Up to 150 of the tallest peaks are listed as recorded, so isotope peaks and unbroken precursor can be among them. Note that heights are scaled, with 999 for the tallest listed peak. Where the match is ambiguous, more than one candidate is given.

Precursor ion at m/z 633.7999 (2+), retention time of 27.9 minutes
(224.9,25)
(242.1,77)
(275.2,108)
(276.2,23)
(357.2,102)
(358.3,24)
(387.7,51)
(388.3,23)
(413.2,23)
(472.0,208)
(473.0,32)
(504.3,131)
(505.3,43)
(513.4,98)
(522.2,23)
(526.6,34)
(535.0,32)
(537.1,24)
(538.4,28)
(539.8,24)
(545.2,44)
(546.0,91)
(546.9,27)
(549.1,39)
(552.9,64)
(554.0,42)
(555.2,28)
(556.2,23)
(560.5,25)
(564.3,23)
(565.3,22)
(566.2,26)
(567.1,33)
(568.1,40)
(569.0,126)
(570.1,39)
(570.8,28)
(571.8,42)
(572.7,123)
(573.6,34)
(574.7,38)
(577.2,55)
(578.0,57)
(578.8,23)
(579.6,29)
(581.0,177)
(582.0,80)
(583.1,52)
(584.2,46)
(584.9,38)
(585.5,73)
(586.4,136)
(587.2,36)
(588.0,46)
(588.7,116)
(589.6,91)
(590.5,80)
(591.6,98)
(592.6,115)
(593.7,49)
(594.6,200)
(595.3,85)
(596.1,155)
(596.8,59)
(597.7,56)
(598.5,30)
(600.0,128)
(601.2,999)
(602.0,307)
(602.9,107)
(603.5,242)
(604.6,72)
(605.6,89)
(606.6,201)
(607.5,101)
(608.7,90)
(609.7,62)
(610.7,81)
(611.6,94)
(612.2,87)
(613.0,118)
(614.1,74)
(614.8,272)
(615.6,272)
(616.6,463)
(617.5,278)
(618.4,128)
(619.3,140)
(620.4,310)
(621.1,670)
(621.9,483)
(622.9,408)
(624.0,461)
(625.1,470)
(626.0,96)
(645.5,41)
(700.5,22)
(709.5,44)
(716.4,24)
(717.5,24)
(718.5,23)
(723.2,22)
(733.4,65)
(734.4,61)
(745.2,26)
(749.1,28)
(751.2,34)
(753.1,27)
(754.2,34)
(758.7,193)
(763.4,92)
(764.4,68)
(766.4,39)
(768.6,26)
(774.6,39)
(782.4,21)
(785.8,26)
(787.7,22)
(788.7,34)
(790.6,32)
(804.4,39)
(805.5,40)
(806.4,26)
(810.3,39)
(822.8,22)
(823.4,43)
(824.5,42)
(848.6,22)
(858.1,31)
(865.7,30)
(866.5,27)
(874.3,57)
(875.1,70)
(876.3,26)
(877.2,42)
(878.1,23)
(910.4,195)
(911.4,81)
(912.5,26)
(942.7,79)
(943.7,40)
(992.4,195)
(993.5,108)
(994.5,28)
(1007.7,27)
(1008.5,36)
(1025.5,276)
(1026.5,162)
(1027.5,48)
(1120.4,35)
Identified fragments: b2 (242.1); y2 (275.2); b3 (357.2); b3 isotope (358.3); y4 (504.3); y4 isotope (505.3); y9++ (513.4); y5 (619.3); p-H2O++ (625.1); b7 (763.4); y6 (766.4); y7 (823.4); y8 (910.4); y8 isotope (911.4); b9 (992.4); b9 isotope (993.5); y9 (1025.5); y9 isotope (1026.5); b10 (1120.4)
Interpretation: LQDSGFDNDKK (99%)
Modified residues: none
Formula: C53H83N15O21
Monoisotopic mass: 1265.5888 Da
Explained intensity: 17%
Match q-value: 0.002
Source protein: Glucosaminidase domain-containing protein (lytG, R4Z8D7)
Position in protein: 162-172
Order not fixed by the main ion series: L1-Q2, N8-D9

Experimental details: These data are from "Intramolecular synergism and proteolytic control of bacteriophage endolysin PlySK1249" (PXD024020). Organisms in this study: Streptococcus agalactiae FSL S3-026 and Streptococcus dysgalactiae subsp. equisimilis SK1249. Digestion enzyme: trypsin. The fragment scans are low resolution (about ±0.5 m/z).